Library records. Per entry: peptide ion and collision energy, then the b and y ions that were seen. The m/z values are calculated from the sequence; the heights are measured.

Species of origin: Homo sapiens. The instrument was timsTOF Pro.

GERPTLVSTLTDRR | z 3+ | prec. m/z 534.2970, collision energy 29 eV
327.6821 32 b6^2+
330.6930 31 y5^2+
331.2201 61 y2
343.1725 25 b3
377.2163 51 b7^2+
424.7329 79 y7^2+
446.2470 34 y3
474.2671 29 y8^2+
530.8091 46 y9^2+
541.2729 100 b5
547.2947 17 y4
581.3329 34 y10^2+
629.8593 68 y11^2+
654.3569 94 b6
660.3787 18 y5
713.8860 23 b13^2+
753.4254 14 b7
761.4265 13 y6
772.4312 13 y13^2+
840.4574 15 b8
848.4584 21 y7
941.5051 12 b9
947.5269 28 y8
1054.5891 26 b10
1270.6638 12 b12

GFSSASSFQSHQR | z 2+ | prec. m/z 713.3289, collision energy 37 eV
440.2365 33 y3
527.2685 73 y4
655.3270 56 y5
802.3954 74 y6
889.4275 68 y7
899.3893 14 b9
976.4595 100 y8
1047.4966 88 y9
1134.5287 59 y10
1221.5607 67 y11
1251.5389 32 b12

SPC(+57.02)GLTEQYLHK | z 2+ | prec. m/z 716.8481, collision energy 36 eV
284.1717 82 y2
345.1227 100 b3
397.2558 59 y3
402.1442 80 b4
515.2283 94 b5
560.3191 67 y4
616.2759 33 b6
688.3777 25 y5
745.3185 9 b7
817.4203 43 y6
873.3771 33 b8
918.4680 93 y7
1031.5520 47 y8
1036.4404 53 b9
1088.5735 100 y9
1149.5245 28 b10
1248.6041 57 y10

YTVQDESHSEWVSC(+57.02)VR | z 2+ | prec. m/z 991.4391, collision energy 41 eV
265.1183 14 b2
274.1874 33 y2
364.1867 4 b3
434.2180 34 y3
492.2453 44 b4
521.2501 100 y4
607.2722 21 b5
620.3185 29 y5
736.3148 15 b6
806.3978 54 y6
823.3469 20 b7
935.4404 12 y7
960.4058 33 b8
1022.4724 10 y8
1047.4377 28 b9
1159.5312 29 y9
1176.4803 13 b10
1246.5634 23 y10
1362.5597 25 b11
1375.6060 15 y11
1461.6281 4 b12
1490.6328 15 y12

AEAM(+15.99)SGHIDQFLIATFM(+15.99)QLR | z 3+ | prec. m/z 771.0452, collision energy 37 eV
272.1241 47 b3
288.2030 28 y2
355.6863 38 y5^2+
406.2102 22 y6^2+
416.2616 20 y3
419.1595 15 b4
464.6951 30 b9^2+
498.2708 45 y8^2+
506.1915 17 b5
528.7244 50 b10^2+
554.8128 29 y9^2+
563.2970 27 y4
602.2586 100 b11^2+
658.8006 19 b12^2+
692.3763 29 y11^2+
700.2719 22 b7
710.3654 51 y5
715.3427 25 b13^2+
749.8898 24 y12^2+
750.8612 35 b14^2+
811.4131 72 y6
813.3560 13 b8
882.4502 98 y7
928.3829 28 b9
995.5342 37 y8
1020.5057 37 y17^2+
1056.0243 11 y18^2+
1056.4415 55 b10
1108.6183 12 y9
1203.5099 28 b11
1316.5940 11 b12
1429.6780 16 b13